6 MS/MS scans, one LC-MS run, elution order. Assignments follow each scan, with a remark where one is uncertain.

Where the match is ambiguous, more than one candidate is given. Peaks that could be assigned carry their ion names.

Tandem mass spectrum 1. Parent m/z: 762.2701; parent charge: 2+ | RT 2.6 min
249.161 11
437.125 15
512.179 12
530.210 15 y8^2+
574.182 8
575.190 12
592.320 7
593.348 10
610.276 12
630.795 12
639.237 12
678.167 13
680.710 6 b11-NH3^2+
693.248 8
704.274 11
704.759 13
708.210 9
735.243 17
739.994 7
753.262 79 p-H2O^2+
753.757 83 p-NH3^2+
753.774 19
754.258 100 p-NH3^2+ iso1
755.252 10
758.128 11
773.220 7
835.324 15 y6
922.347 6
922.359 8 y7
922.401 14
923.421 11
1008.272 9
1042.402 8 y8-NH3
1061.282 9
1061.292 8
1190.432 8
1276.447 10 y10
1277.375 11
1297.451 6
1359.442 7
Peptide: C(cam)SGC(cam)HSY(ph)QESTK
Estimated probability: 75%
Competing matches: C(cam)SGC(cam)HSYQES(ph)TK 5%
Positional isomers that this scan does not fully resolve.
Protein match: Ubiquitin carboxyl-terminal hydrolase 22 (USP22, Q9UPT9)

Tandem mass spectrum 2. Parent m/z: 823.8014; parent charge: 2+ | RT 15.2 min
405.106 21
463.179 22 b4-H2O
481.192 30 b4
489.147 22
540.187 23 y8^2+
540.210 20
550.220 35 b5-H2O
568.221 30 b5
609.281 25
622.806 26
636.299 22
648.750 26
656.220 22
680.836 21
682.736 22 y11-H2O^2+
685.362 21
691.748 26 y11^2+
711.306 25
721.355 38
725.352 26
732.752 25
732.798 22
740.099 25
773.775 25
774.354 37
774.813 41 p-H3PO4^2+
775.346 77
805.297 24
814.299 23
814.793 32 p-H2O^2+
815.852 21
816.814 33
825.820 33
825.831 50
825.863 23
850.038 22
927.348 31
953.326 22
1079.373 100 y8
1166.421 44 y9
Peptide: TYSESPY(ph)DTDC(cam)TK
Estimated probability: 90%
Competing matches: -
Elemental formula: C65H96N15O31PS; Protein match: Coiled-coil domain-containing protein 186 (CCDC186, Q7Z3E2); Residues whose order the peaks leave open: T1-Y2, S3-E4, P6-K13

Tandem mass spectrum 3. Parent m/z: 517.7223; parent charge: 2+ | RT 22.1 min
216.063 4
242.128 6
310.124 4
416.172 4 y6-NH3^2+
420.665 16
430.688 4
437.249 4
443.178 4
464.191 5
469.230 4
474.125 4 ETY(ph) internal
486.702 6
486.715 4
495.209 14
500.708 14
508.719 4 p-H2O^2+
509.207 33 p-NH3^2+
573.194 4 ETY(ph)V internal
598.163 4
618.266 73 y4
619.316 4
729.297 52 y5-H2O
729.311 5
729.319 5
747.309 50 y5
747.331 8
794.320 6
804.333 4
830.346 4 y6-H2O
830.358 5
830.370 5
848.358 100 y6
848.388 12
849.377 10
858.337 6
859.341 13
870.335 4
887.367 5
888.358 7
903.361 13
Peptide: WTETY(ph)VR
Estimated probability: 95%
Competing matches: -
Elemental formula: C44H64N11O16P; Protein match: Eukaryotic translation initiation factor 3 subunit B (EIF3B, P55884); Residues whose order the peaks leave open: T4-R7

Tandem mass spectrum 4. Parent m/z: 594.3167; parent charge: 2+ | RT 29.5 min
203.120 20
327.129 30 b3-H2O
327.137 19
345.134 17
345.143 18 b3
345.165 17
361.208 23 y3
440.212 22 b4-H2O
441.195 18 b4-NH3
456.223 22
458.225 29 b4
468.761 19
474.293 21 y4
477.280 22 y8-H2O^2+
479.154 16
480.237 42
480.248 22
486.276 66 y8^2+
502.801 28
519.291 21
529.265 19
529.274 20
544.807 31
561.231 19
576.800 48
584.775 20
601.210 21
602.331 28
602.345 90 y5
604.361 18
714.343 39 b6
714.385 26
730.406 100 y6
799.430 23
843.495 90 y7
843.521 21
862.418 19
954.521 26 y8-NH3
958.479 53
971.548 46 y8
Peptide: DTQLQQIVDK
Estimated probability: 99%
Competing matches: -
Elemental formula: C50H86N14O19; Protein match: Calcineurin subunit B type 1 (PPP3R1, P63098); Residues whose order the peaks leave open: D1-T2, V8-K10

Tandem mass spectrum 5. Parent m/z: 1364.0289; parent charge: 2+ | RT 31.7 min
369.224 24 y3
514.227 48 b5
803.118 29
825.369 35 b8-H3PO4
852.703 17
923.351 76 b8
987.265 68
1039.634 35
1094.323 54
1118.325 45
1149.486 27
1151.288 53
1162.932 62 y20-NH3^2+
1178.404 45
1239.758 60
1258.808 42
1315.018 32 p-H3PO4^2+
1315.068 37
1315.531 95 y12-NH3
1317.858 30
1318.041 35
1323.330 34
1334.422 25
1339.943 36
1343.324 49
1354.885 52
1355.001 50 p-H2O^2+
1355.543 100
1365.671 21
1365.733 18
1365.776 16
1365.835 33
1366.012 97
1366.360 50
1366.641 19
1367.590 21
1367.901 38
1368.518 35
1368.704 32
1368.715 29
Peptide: AGEQQLS(ph)EPEDMEMEAGDTDDPPR
Estimated probability: 40%
Competing matches: AGEQQLSEPEDMEMEAGDT(ph)DDPPR 20%
Positional isomers that this scan does not fully resolve.

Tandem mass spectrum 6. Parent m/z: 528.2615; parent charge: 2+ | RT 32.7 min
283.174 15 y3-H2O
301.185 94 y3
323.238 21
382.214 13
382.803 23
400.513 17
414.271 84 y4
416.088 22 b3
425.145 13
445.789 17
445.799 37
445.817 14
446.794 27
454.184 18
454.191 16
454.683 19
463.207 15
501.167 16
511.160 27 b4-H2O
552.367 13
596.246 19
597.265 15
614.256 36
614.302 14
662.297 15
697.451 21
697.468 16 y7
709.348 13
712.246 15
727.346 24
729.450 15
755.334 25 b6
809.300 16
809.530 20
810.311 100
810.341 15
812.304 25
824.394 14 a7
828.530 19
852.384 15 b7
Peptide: Y(ph)DGIILPGK
Estimated probability: 98%
Competing matches: -
Elemental formula: C46H75N10O16P; Protein match: Large ribosomal subunit protein uL5 (RPL11, P62913); Residues whose order the peaks leave open: Y1-D2, G8-K9

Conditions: organism=Homo sapiens. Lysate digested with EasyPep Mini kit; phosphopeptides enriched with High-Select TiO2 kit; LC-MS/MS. Sample details: strain: HEK293T; material: cell lysate; extract: TiO2 phosphopeptide enrichment. Proteins were subjected to digestion with trypsin.